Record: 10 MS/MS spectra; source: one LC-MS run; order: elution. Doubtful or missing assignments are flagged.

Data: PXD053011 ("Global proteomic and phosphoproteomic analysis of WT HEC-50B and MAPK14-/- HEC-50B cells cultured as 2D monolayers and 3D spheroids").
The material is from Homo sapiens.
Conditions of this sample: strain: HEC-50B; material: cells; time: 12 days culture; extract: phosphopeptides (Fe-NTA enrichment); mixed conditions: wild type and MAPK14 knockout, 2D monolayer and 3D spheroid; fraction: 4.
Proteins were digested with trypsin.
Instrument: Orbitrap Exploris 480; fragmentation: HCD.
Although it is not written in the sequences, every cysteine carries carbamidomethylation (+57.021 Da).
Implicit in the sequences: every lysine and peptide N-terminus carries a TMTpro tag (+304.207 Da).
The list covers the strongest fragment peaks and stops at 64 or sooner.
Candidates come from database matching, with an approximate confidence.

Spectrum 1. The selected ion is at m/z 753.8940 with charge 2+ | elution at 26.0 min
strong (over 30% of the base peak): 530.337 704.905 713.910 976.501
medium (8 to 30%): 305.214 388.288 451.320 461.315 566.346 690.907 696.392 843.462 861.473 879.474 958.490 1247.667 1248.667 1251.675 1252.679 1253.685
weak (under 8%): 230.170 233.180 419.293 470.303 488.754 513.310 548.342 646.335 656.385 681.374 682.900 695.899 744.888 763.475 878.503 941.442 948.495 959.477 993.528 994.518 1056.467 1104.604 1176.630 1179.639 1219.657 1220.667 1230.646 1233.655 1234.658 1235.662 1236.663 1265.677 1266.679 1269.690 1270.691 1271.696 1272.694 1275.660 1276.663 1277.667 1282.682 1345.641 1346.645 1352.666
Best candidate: RS[Phospho]PTDDK [confident]
Mods: phosphorylation on S2; Chemical formula: C48[13C]14H106N13[15N]4O23P; Cleavages seen: 5 of 6; Species: Homo sapiens; Peptide ends: one end was not made by the enzyme
Fragment assignments: 451.320 (y1), 566.346 (y2), 681.374 (y3), 879.474 (y5), 461.315 (b1), 941.442 (b5), 1056.467 (b6), 948.495 (y6-H3PO4), 530.337 (b2-H3PO4), 843.462 (b5-H3PO4), 958.490 (b6-H3PO4), 704.905 (parent-H3PO4++), 744.888 (parent-H2O++), 305.214 (whole tag)

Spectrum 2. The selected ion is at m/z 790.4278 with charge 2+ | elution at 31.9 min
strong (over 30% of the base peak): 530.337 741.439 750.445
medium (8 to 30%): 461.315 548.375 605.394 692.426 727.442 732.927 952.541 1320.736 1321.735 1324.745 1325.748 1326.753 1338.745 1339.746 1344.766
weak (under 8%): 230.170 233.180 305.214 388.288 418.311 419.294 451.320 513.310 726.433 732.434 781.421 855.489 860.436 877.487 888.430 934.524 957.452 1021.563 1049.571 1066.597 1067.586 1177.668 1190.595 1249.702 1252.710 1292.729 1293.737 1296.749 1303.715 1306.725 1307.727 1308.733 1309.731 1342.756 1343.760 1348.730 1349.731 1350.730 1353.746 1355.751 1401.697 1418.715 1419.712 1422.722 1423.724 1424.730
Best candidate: RS[Phospho]PYSGPK [confident]
Mods: phosphorylation on S2; Chemical formula: C55[13C]14H113N14[15N]4O21P; Cleavages seen: 7 of 7; Species: Homo sapiens; Peptide ends: one end was not made by the enzyme
Fragment assignments: 451.320 (y1), 548.375 (y2), 605.394 (y3), 692.426 (y4), 855.489 (y5), 952.541 (y6), 461.315 (b1), 888.430 (b4), 1021.563 (y7-H3PO4), 530.337 (b2-H3PO4), 877.487 (b5-H3PO4), 957.452 (b5-H2O), 860.436 (a4), 741.439 (parent-H3PO4++), 781.421 (parent-H2O++), 305.214 (whole tag)

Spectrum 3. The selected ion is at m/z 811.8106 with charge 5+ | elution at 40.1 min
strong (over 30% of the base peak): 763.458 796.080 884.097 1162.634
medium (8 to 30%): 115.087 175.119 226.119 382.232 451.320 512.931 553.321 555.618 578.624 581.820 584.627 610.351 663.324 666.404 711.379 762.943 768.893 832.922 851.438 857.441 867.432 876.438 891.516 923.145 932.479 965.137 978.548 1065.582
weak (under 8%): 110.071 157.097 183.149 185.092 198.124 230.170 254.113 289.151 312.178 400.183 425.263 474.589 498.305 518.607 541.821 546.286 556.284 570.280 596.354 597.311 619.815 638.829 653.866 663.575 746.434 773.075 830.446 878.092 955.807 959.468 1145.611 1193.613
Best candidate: KEESHSN[Deamidated]DQS[Phospho]PQIRASPSPQPSSQPLQIHR [fairly confident]
Mods: deamidation on N7 and phosphorylation on S10; Chemical formula: C156[13C]14H275N48[15N]4O60P; Cleavages seen: 17 of 29; Species: Homo sapiens
Fragment assignments: 175.119 (y1), 312.178 (y2), 425.263 (y3), 553.321 (y4), 666.404 (y5), 763.458 (y6), 382.232 (y6++), 891.516 (y7), 978.548 (y8), 1065.582 (y9), 1162.634 (y10), 581.820 (y10++), 498.305 (b3++), 541.821 (b4++), 610.351 (b5++), 653.866 (b6++), 711.379 (b7++), 474.589 (b7+++), 768.893 (b8++), 512.931 (b8+++), 832.922 (b9++), 555.618 (b9+++), 965.137 (b20+++), 746.434 (y6-NH3), 1145.611 (y10-NH3), 867.432 (b10-H3PO4++), 1193.613 (b16-H3PO4++), 157.097 (int. SP-CO), 185.092 (int. SP), 198.124 (int. PQ-CO), 226.119 (int. PQ), 400.183 (int. QPSS), 110.071 (immonium H)

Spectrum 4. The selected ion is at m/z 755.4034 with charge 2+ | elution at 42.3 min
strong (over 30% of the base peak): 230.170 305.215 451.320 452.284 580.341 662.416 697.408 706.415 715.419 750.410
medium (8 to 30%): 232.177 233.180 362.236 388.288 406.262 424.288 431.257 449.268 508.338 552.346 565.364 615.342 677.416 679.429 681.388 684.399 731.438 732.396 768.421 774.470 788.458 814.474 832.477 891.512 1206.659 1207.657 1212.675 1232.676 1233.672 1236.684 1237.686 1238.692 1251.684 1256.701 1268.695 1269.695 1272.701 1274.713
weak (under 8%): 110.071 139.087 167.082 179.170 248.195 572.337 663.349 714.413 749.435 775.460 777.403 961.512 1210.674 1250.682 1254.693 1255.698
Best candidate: FQTS[Phospho]PGGK [confident]
Mods: phosphorylation on S4; Chemical formula: C52[13C]14H107N12[15N]4O21P; Cleavages seen: 7 of 7; Species: Homo sapiens; Peptide ends: one end was not made by the enzyme
Fragment assignments: 451.320 (y1), 508.338 (y2), 565.364 (y3), 662.416 (y4), 452.284 (b1), 580.341 (b2), 681.388 (b3), 731.438 (y5-H3PO4), 832.477 (y6-H3PO4), 750.410 (b4-H3PO4), 961.512 (b7-H3PO4), 424.288 (a1), 552.346 (a2), 706.415 (parent-H3PO4++), 305.215 (whole tag)

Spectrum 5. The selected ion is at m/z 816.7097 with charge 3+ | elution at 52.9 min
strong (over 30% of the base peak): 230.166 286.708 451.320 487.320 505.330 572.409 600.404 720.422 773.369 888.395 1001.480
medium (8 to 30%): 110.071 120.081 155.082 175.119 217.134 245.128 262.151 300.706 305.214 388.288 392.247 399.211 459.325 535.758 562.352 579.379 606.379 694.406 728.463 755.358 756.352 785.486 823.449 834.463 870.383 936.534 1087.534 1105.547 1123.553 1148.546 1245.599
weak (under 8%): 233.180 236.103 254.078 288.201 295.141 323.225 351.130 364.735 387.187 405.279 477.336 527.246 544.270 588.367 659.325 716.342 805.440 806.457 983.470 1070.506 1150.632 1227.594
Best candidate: SITNNS[Phospho]SDPFLN[Deamidated]GGPYHSR [fairly confident]
Mods: phosphorylation on S6 and deamidation on N12; Chemical formula: C96[13C]7H156N27[15N]2O38P; Cleavages seen: 14 of 18; Species: Homo sapiens
Fragment assignments: 175.119 (y1), 262.151 (y2), 399.211 (y3), 659.325 (y5), 716.342 (y6), 773.369 (y7), 387.187 (y7++), 888.395 (y8), 1148.546 (y10), 1245.599 (y11), 392.247 (b1), 505.330 (b2), 606.379 (b3), 720.422 (b4), 834.463 (b5), 755.358 (y7-H2O), 870.383 (y8-H2O), 1227.594 (y11-H2O), 487.320 (b2-H2O), 588.367 (b3-H2O), 1105.547 (b8-H3PO4), 477.336 (a2), 155.082 (int. GP), 217.134 (int. PF-CO), 245.128 (int. PF), 110.071 (immonium H), 120.081 (immonium F), 305.214 (whole tag)

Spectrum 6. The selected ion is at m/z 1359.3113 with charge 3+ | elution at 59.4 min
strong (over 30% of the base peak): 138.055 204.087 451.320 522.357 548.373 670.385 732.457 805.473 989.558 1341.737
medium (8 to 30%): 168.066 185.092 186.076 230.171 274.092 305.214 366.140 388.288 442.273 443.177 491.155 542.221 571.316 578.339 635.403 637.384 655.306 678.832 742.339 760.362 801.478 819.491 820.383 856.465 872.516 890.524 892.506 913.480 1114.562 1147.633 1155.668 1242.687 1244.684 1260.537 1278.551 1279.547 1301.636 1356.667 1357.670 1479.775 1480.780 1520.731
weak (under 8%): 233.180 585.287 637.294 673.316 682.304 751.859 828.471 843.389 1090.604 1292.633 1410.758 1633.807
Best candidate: HEVWGSNQNYICNTDPETDGLSPS[Phospho]VASPSPK selected as M+1 [leaning] / HEVWGSNQNYICNTDPETDGLSPSVAS[Phospho]PSPK selected as M+1 [doubtful] / HEVWGSNQNYICNTDPETDGLS[Phospho]PSVASPSPK selected as M+1 [doubtful]
Species: Homo sapiens
Fragment assignments (first sequence): 451.320 (y1), 548.373 (y2), 635.403 (y3), 732.457 (y4), 819.491 (y5), 890.524 (y6), 442.273 (b1), 571.316 (b2), 670.385 (b3), 856.465 (b4), 913.480 (b5), 1114.562 (b7), 1356.667 (b9), 678.832 (b9++), 760.362 (b10++), 801.478 (y5-H2O), 872.516 (y6-H2O), 1155.668 (y9-H3PO4), 578.339 (y9-H3PO4++), 751.859 (b10-NH3++), 828.471 (a4), 443.177 (int. TDPE), 491.155 (int. CNTD), 305.214 (whole tag), 1357.670 (b9 iso1)

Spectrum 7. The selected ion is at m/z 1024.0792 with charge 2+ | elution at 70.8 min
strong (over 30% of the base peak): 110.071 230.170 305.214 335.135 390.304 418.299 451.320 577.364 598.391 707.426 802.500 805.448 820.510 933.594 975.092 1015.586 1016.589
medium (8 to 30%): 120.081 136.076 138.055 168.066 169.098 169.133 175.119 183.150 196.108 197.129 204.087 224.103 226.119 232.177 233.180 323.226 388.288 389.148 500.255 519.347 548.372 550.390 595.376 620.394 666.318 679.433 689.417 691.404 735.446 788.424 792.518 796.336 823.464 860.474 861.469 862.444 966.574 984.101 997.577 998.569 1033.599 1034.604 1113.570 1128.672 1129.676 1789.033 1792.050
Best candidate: ITTSLLPINNGS[Phospho]K selected as M+1 [confident]
Mods: phosphorylation on S12; Chemical formula: C75[13C]14H155N18[15N]4O29P; Cleavages seen: 7 of 12; Species: Homo sapiens
Fragment assignments: 451.320 (y1), 1113.570 (y7), 418.299 (b1), 519.347 (b2), 620.394 (b3), 707.426 (b4), 820.510 (b5), 933.594 (b6), 577.364 (y3-H3PO4), 691.404 (y4-H3PO4), 805.448 (y5-H3PO4), 1015.586 (y7-H3PO4), 1128.672 (y8-H3PO4), 689.417 (b4-H2O), 802.500 (b5-H2O), 390.304 (a1), 679.433 (a4), 792.518 (a5), 305.214 (whole tag), 1016.589 (y7-H3PO4 iso1), 1129.676 (y8-H3PO4 iso1)

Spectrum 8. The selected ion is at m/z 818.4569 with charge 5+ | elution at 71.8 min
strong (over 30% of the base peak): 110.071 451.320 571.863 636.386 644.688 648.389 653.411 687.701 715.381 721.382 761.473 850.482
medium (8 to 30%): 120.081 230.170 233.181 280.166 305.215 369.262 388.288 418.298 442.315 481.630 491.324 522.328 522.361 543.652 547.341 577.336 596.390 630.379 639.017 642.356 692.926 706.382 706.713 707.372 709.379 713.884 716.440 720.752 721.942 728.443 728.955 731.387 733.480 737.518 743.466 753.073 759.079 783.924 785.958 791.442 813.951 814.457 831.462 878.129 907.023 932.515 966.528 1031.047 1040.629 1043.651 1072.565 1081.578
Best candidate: KPFPINHGETSDETLLEDAIEVCKK selected as M+1 [confident]
Mods: only the fixed ones; Chemical formula: C157[13C]28H300N36[15N]8O55S; Cleavages seen: 20 of 24; Species: Homo sapiens
Fragment assignments: 451.320 (y1), 442.315 (y2++), 1043.651 (y3), 522.328 (y3++), 571.863 (y4++), 636.386 (y5++), 692.926 (y6++), 728.443 (y7++), 785.958 (y8++), 850.482 (y9++), 907.023 (y10++), 737.518 (b1), 369.262 (b1++), 491.324 (b3++), 596.390 (b5++), 653.411 (b6++), 721.942 (b7++), 481.630 (b7+++), 543.652 (b9+++), 577.336 (b10+++), 966.528 (b12++), 644.688 (b12+++), 1031.047 (b13++), 687.701 (b13+++), 1081.578 (b14++), 721.382 (b14+++), 759.079 (b15+++), 878.129 (b18+++), 1072.565 (b14-H2O++), 110.071 (immonium H), 120.081 (immonium F), 305.215 (whole tag)

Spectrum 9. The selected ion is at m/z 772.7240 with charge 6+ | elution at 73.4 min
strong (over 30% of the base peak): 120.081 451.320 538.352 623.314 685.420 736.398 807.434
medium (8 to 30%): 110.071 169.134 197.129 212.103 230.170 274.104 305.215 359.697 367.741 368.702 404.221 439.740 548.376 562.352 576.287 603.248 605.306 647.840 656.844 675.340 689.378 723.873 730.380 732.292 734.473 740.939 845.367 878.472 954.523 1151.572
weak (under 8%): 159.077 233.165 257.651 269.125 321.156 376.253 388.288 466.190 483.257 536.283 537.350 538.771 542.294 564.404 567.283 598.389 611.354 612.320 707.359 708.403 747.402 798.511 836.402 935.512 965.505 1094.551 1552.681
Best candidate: ACSLAASEGLSSAQPNGPPEAEPRPPQS[Phospho]PASTASFIFSK selected as M+1 [doubtful] / ACSLAASEGLSSAQPNGPPEAEPRPPQSPASTAS[Phospho]FIFSK selected as M+1 [doubtful] / ACSLAASEGLSSAQPNGPPEAEPRPPQSPAS[Phospho]TASFIFSK selected as M+1 [doubtful] / ACSLAASEGLS[Phospho]SAQPNGPPEAEPRPPQSPASTASFIFSK selected as M+1 [doubtful]
Fragment assignments (first sequence): 451.320 (y1), 538.352 (y2), 685.420 (y3), 798.511 (y4), 376.253 (b1), 536.283 (b2), 623.314 (b3), 736.398 (b4), 807.434 (b5), 878.472 (b6), 965.505 (b7), 1094.551 (b8), 1151.572 (b9), 605.306 (b3-H2O), 708.403 (a4), 159.077 (int. AS), 212.103 (int. PN), 269.125 (int. PNG), 274.104 (int. SEG), 120.081 (immonium F), 305.215 (whole tag)

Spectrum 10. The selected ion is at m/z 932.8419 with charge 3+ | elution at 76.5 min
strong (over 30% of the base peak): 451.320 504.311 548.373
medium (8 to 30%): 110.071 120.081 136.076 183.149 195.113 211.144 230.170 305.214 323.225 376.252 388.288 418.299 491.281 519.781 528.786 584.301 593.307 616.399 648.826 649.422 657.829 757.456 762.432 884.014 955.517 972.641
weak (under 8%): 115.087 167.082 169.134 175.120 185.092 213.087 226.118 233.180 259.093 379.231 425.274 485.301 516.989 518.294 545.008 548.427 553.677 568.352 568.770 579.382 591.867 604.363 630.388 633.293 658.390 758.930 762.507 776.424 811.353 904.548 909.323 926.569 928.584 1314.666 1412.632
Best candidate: AQPGVS[Phospho]ETEEVALQPLLTPK selected as M+1 [fairly confident] / AQPGVSET[Phospho]EEVALQPLLTPK selected as M+1 [doubtful]
Mods: phosphorylation on S6; Chemical formula: C109[13C]14H206N25[15N]4O41P; Cleavages seen: 10 of 19; Species: Homo sapiens
Fragment assignments (first sequence): 451.320 (y1), 548.373 (y2), 649.422 (y3), 762.507 (y4), 972.641 (y6), 376.252 (b1), 504.311 (b2), 658.390 (b4), 757.456 (b5), 1412.632 (b10), 955.517 (b7-H3PO4), 630.388 (a4), 183.149 (int. PL-CO), 211.144 (int. PL), 226.118 (int. QP), 259.093 (int. EE), 425.274 (int. PLLT), 305.214 (whole tag)